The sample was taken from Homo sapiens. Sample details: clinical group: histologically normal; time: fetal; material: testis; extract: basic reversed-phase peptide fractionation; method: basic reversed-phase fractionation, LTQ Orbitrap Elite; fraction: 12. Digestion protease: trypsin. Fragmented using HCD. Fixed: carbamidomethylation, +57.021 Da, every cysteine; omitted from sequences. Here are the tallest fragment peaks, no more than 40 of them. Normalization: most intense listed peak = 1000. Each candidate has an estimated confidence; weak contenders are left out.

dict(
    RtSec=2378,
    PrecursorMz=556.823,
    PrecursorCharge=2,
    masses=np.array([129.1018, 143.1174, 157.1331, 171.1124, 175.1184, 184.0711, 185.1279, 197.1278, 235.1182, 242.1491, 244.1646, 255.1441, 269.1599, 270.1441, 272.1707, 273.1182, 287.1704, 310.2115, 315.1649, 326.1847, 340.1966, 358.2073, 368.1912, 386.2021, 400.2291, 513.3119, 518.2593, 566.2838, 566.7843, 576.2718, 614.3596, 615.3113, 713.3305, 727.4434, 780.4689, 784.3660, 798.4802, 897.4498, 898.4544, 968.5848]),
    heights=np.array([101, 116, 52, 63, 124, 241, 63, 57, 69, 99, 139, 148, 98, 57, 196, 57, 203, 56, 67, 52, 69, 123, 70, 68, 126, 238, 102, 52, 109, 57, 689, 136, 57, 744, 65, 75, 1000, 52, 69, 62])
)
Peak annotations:
798.4802	y7
727.4434	y6
614.3596	y5
184.0711	b3-H2O
513.3119	y4
287.1704	a4
272.1707	y2
255.1441	y2-NH3
400.2291	y3
175.1184	y1
358.2073	a5
143.1174	internal-GL-CO
242.1491	internal-LQ
368.1912	b5-H2O
386.2021	b5
315.1649	b4
780.4689	y7-H2O
171.1124	internal-GL
185.1279	internal-LA
968.5848	y9
157.1331	internal-LA-CO
Peptide: GSGLALTLQPR (confidence 99%)
Mods: none; Monoisotopic mass: 1111.6350 Da; Intensity explained: 76%; Protein match: Muellerian-inhibiting factor (AMH, P03971); Organism: Homo sapiens; Neutral mass: 1111.631 Da